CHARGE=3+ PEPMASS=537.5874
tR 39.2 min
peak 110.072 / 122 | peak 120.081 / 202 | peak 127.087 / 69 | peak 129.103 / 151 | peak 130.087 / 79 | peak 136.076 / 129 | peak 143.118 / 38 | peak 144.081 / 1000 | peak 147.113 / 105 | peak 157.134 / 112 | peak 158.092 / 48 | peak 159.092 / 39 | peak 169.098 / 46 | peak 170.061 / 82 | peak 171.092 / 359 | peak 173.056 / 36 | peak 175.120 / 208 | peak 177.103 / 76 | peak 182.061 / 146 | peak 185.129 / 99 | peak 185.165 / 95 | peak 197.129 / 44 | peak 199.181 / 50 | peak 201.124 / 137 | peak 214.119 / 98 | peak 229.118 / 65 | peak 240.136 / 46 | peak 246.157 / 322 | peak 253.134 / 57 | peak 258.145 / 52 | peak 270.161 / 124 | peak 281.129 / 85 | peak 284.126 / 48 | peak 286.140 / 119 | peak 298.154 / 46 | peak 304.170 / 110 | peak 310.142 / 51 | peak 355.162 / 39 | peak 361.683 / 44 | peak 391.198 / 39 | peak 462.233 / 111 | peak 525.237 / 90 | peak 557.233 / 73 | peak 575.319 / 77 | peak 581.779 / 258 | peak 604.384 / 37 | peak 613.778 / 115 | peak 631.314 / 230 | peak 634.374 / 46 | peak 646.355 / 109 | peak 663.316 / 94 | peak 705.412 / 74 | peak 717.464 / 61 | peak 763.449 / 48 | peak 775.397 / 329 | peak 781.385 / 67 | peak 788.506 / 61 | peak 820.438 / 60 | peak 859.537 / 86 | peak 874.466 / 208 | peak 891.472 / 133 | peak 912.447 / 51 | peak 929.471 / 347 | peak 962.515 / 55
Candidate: DGLVLM(+15.99)EDDFRER (90%)
Formula: C67H107N19O25S
Theoretical neutral mass: 1609.7406 Da
Backbone bonds with an ion: 7 of 12
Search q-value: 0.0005
Neutral mass: 1609.740 Da
Order taken from the database: D1-G2, M6-D8, F10-E12
Fragment ions: 581.779 y9-CH4SO²⁺ | 631.314 y10-CH4SO²⁺ | 175.120 y1 | 120.081 immonium F | 286.140 b3 | 613.778 y9²⁺ | 304.170 y4²⁺ | 663.316 y10²⁺ | 525.237 y8-CH4SO²⁺ | 557.233 y8²⁺ | 258.145 a3 | 158.092 y1-NH3 | 361.683 y5²⁺ | 173.056 b2

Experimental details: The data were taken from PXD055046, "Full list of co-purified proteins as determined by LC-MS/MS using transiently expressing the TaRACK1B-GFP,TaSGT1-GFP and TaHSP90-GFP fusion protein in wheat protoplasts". The sample comes from Triticum aestivum. Experimental condition: material: protoplasts; genotype: transient expression of TaSGT1-GFP; treatment: bait TaSGT1-GFP; time: 16 h after transfection; extract: immunoprecipitation eluate. Proteolysis was carried out with trypsin. Peptide fragmentation: HCD.